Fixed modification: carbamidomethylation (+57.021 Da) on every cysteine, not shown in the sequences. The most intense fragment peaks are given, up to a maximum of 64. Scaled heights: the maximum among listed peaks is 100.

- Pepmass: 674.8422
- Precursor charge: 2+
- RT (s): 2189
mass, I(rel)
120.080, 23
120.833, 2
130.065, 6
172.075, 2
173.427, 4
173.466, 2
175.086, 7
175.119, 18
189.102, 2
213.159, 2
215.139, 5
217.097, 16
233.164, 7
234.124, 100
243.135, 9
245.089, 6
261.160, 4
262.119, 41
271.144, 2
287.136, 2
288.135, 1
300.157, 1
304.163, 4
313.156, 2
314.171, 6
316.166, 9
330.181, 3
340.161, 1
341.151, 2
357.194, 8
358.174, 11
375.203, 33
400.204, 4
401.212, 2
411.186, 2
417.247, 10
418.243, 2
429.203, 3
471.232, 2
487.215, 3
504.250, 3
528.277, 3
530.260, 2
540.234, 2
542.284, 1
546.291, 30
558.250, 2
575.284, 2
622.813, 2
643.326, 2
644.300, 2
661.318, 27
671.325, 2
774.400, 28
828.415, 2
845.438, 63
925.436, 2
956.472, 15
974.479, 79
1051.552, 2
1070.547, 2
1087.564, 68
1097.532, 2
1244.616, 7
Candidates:
#1 NFLEALDELER, probability 0.99
Modifications: none
Elemental formula: C59H93N15O21
Theoretical neutral mass: 1347.6670 Da
Backbone bonds with an ion: 9 of 10
Protein's organism: Fusobacterium nucleatum
Neutral mass: 1347.670 Da
Annotation: imm F = 120.080 | y1 = 175.119 | LE-CO internal = 215.139 | FL-CO internal = 233.164 | a2 = 234.124 | LE internal = 243.135 | FL internal = 261.160 | b2 = 262.119 | y2-NH3 = 287.136 | ALD internal = 300.157 | y2 = 304.163 | LEA internal = 314.171 | b3-H2O = 357.194 | b3-NH3 = 358.174 | b3 = 375.203 | y3 = 417.247 | b4-NH3 = 487.215 | b4 = 504.250 | y4-H2O = 528.277 | y4 = 546.291 | b5 = 575.284 | y5 = 661.318 | y6 = 774.400 | y7-NH3 = 828.415 | y7 = 845.438 | y8-H2O = 956.472 | y8 = 974.479 | y9-NH3 = 1070.547 | y9 = 1087.564

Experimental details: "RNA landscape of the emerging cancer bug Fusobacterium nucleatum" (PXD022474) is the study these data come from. Species sampled: Fusobacterium nucleatum subsp. nucleatum ATCC 23726. The study maps the RNA landscape of Fusobacterium nucleatum and tests the regulatory sRNA FoxI by proteomics. Total protein or outer membrane fractions were analysed from bacteria carrying an empty vector, a FoxI overexpression plasmid, or a plasmid expressing the mutant FoxI-3C, with a gel region of interest analysed. The sample was digested using trypsin. The measurements used Orbitrap Fusion as the mass spectrometer and HCD for fragmentation.